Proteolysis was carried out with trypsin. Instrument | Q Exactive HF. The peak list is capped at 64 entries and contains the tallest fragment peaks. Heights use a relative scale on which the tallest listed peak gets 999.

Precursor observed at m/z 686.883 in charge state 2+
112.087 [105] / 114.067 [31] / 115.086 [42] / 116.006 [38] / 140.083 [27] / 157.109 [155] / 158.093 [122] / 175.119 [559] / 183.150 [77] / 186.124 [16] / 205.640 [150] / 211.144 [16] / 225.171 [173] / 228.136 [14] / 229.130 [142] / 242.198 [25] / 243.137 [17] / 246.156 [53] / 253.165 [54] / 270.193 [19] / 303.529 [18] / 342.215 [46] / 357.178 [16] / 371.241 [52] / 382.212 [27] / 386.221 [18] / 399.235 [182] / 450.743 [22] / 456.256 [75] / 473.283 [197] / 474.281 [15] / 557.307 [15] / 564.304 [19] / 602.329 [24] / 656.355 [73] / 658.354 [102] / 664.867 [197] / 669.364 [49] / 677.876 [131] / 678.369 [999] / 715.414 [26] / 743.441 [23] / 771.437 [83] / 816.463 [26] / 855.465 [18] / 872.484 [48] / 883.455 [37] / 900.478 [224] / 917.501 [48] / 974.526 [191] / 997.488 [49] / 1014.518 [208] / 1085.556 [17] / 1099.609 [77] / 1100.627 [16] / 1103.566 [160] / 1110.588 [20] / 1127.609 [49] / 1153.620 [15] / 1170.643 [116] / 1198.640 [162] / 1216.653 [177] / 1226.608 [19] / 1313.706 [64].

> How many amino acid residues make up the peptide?
The peptide has 12 residues.

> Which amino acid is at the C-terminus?
R, that is, arginine.

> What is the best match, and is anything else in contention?
RIEGTTLENLAR - 99%

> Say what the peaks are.
112.087	imm. R-NH3
157.109	y1-H2O
158.093	y1-NH3
175.119	y1
228.136	internal-NL
229.130	y2-NH3
242.198	a2
246.156	y2
253.165	b2-NH3
270.193	b2
342.215	y3-NH3
357.178	internal-LEN
371.241	a3
382.212	b3-NH3
386.221	b7^2
399.235	b3
450.743	b8^2
456.256	b4
473.283	y4
557.307	b5
564.304	b10^2
602.329	y5
658.354	b6
677.876	precursor-H2O^2
678.369	precursor-NH3^2
715.414	y6
743.441	a7
771.437	b7
816.463	y7
872.484	a8
883.455	b8-NH3
900.478	b8
917.501	y8
974.526	y9
997.488	b9-NH3
1014.518	b9
1085.556	y10-H2O
1099.609	a10
1103.566	y10
1110.588	b10-NH3
1127.609	b10
1170.643	a11
1198.640	b11
1216.653	y11

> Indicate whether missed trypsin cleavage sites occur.
missed=1; after R1.

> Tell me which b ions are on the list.
b2, b3, b4, b5, b6, b7, b8, b9, b10 and b11.